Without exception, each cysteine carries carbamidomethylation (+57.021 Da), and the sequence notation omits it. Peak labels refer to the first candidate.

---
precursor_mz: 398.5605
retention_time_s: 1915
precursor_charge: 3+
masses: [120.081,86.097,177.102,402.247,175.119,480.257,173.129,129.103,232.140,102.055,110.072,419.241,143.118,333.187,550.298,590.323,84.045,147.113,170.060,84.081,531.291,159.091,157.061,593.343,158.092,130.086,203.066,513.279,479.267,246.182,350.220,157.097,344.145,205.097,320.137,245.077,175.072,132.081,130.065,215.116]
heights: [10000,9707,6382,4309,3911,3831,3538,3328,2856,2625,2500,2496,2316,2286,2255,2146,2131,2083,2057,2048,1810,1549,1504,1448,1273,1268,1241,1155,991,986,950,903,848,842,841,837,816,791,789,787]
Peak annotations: y1 = 175.12, y2 = 232.14, y4 = 402.25, y5 = 531.29, b3 = 350.22, b4 = 479.27, b5 = 550.30, y1-17 = 158.09, y2-17 = 215.12, y5-18 = 513.28, imm. E-18 = 84.05, imm. L/I = 86.10, imm. E = 102.06, imm. H = 110.07
Sequence: VIHEALEGIGR, high
Error: +2.7 ppm; Intensity explained: 39%; Bonds covered: 7 of 10; Stretches of unproven order: V1-H3, G8-I9

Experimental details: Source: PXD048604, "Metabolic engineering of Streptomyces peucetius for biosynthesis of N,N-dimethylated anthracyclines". Biological source: Streptomyces peucetius subsp. caesius. The enzyme used for digestion was trypsin. The peptide ions were fragmented by HCD; the mass spectrometer was Q Exactive HF.